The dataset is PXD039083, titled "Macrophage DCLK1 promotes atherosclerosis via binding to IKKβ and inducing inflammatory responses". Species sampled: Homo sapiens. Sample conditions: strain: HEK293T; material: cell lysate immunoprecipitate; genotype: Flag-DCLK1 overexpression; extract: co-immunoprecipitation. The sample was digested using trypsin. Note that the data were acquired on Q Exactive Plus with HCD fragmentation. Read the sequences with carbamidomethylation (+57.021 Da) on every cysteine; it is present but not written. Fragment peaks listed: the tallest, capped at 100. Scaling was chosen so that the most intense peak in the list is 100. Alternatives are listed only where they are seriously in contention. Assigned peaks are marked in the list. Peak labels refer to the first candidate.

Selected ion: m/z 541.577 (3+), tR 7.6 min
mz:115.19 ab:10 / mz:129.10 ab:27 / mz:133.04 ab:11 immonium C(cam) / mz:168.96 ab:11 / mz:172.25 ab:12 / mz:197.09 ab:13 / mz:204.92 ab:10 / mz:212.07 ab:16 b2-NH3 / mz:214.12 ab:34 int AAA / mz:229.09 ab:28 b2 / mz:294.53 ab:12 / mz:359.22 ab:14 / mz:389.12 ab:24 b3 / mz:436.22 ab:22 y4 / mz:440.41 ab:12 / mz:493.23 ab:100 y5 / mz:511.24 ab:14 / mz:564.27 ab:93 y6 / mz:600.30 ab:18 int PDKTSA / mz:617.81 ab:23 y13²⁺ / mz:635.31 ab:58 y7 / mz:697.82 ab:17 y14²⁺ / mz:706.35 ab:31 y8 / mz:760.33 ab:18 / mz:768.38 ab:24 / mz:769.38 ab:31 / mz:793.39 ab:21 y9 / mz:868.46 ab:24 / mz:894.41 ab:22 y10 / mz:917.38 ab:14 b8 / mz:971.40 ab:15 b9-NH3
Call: NNCPDKTSAAAGSSSR (0.99)
Monoisotopic mass: 1621.7114 Da
Share of listed intensity explained: 70%
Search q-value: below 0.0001
Protein match: E3 ubiquitin-protein ligase HECTD1 (HECTD1, Q9ULT8)
Location: 1366-1381
Organism: Homo sapiens
Order not fixed by the main ion series: P4-K6, S13-R16